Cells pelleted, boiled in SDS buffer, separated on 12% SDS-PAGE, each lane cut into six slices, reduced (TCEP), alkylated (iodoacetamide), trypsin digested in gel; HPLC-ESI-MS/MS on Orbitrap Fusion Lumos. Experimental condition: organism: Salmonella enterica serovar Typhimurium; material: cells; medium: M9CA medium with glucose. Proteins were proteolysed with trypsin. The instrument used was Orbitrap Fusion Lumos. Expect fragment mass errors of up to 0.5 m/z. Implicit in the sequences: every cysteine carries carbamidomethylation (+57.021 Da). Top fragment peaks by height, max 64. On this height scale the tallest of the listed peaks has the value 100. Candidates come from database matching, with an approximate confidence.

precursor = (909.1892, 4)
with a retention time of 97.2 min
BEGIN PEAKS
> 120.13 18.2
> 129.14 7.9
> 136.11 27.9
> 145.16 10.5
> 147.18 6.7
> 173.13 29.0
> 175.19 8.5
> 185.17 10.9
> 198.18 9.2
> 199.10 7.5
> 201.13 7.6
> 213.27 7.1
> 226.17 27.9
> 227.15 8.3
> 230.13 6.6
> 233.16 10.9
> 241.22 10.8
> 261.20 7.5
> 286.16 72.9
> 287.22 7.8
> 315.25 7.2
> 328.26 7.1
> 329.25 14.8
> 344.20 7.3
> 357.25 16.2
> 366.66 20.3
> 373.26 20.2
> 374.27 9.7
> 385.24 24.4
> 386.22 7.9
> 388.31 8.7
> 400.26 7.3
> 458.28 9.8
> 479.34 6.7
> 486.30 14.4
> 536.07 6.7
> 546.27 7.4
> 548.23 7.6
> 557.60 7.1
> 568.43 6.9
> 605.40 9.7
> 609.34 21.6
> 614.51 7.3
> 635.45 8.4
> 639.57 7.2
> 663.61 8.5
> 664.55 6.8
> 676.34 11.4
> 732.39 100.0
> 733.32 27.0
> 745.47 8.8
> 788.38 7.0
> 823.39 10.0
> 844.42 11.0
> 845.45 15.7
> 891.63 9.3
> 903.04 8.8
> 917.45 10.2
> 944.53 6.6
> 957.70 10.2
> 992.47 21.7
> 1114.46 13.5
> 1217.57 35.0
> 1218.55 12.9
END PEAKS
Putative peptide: TALVPYSAEQM[+15.9949]YQLVNDVQSYPQFLPGCVGSR
Conf.: 90%
Chemical formula: C161H245N41O51S2
Calculated mass: 3632.7280 Da
Error: -0.1 ppm
Bond coverage: 7 of 31
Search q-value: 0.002
Measured neutral mass: 3632.728 Da
Marked peaks: 175.19 y1, 845.45 y8, 992.47 y9, 1217.57 y11, 609.34 y11(2+), 173.13 b2, 286.16 b3, 385.24 b4, 400.26 y4-H2O, 145.16 a2, 357.25 a4, 366.66 y7(2+) or b7(2+), 732.39 y7 or b7, 120.13 immonium F, 136.11 immonium Y, 386.22 b4 iso1, 1218.55 y11 iso1